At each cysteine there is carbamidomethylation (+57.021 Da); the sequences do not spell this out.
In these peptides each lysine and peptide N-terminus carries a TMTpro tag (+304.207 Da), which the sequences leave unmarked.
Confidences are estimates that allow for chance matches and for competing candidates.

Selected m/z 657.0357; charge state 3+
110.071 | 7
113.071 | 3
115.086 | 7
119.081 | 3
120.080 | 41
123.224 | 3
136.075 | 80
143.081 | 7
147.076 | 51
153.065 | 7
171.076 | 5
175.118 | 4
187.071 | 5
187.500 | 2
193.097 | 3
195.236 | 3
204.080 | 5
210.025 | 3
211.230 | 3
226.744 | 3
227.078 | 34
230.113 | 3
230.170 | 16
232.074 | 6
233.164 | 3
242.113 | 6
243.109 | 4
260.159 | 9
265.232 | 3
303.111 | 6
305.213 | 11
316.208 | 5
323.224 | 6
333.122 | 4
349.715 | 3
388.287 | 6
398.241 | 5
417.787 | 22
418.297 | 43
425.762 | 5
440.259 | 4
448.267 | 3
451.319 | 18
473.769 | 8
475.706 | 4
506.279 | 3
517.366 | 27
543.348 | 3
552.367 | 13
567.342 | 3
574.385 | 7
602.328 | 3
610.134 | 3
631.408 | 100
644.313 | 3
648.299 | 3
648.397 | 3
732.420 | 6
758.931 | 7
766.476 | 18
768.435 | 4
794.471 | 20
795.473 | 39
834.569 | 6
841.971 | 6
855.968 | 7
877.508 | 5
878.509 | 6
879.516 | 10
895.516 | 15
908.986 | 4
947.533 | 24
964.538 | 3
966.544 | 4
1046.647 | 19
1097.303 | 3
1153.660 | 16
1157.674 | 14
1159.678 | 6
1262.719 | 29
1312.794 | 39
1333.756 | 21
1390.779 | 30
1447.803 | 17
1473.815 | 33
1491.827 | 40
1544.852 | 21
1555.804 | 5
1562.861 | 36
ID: PKPDSEAGTAFIQ, 0.99
PTMs: only the fixed ones
Theoretical neutral mass: 1968.0813 Da
Precursor error: +2.0 ppm
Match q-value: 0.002
Order not shown by the fragments: P1-K2, P3-D4
Matched peaks: {"147.076": "y1", "260.159": "y2", "834.569": "b2", "417.787": "b2++", "1046.647": "b4", "567.342": "b5++", "1262.719": "b6", "1333.756": "b7", "1390.779": "b8", "1491.827": "b9", "1562.861": "b10", "1473.815": "b9-H2O", "1544.852": "b10-H2O", "230.113": "int. AGT", "732.420": "int. KPDS", "120.080": "imm F", "305.213": "intact tag"}

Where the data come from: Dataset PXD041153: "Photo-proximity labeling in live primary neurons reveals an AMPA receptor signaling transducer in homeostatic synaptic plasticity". The sample under study is from Rattus norvegicus. Photo-proximity labeling with antibody-conjugated flavin photocatalysts was used in live primary rat neurons to biotinylate and recover proteins near the GluA1 subunit of AMPA receptors. Enriched proteins were quantified by TMT multiplexed proteomics to find interactors, leading to a calcium sensor involved in homeostatic plasticity. Recorded for this sample: material: primary neurons. The digesting enzyme was trypsin. Source instrument: Orbitrap Exploris 480. Fragment peaks have been charge-reduced to 1+ wherever their charge could be determined.